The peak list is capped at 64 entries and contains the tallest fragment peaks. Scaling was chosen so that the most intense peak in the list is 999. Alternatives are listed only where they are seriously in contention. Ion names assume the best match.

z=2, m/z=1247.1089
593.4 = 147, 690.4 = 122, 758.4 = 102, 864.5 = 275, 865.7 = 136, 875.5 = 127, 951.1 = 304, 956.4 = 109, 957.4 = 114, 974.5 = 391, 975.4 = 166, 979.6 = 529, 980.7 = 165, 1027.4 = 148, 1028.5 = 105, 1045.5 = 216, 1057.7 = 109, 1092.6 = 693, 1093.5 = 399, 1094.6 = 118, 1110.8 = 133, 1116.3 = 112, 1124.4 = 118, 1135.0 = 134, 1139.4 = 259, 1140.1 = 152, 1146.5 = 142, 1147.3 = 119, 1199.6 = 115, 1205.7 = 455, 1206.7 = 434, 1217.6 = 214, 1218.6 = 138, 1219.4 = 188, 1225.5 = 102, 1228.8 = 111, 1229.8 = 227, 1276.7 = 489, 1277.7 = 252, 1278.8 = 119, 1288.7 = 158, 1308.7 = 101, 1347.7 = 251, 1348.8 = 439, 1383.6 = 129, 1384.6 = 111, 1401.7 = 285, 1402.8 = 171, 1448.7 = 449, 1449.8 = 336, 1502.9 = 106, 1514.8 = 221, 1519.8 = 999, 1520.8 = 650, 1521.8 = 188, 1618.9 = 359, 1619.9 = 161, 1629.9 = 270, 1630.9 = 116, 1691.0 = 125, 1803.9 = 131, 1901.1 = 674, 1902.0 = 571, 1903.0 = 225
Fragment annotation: {"y16": 1519.8, "y11": 1092.6, "y20": 1901.1, "y16 isotope": 1520.8, "y20 isotope": 1902.0, "y10": 979.6, "y13": 1276.7, "y12": 1205.7, "y15": 1448.7, "y12 isotope": 1206.7, "y11 isotope": 1093.5, "b10": 974.5, "y17": 1618.9, "y15 isotope": 1449.8, "y20++": 951.1, "b15": 1401.7, "y9": 864.5, "b17": 1629.9, "y24++": 1139.4, "y13 isotope": 1277.7, "y14": 1347.7, "b16": 1514.8, "b11": 1045.5, "b13": 1217.6, "b15 isotope": 1402.8, "b10 isotope": 975.4, "y10 isotope": 980.7, "y17 isotope": 1619.9, "b14": 1288.7, "b6": 593.4, "b12": 1146.5, "b13 isotope": 1218.6, "y9 isotope": 865.7, "y23++": 1110.8, "b19": 1803.9, "b15-H2O": 1383.6, "b9": 875.5, "y7": 690.4, "b12 isotope": 1147.3, "b17 isotope": 1630.9, "b13-H2O": 1199.6, "b10-NH3": 957.4, "b15-H2O isotope": 1384.6, "b10-H2O": 956.4}
Top candidate: SEGGFDPNAVATAAILDSSASTINGK
Posterior probability: 99%
PTMs: none
Chemical formula: C105H169N29O41
Theoretical neutral mass: 2492.2031 Da
Share of listed intensity explained: 81%
Protein match: 23 kDa subunit of oxygen evolving system of photosystem II (KP509_04G078400, A0A8T2UUK2)
Protein positions: 184-209
Protein's organism: Ceratopteris richardii
Neutral mass: 2492.203 Da

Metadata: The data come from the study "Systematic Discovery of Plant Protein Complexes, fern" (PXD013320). The sample was sourced from Ceratopteris richardii. Recorded for this sample: run type: fraction series; material: frond extract; extract: native extract, size exclusion chromatography. The proteins underwent trypsin digestion. Acquired on Orbitrap Fusion. MS2 resolution: low (0.5 m/z tolerance).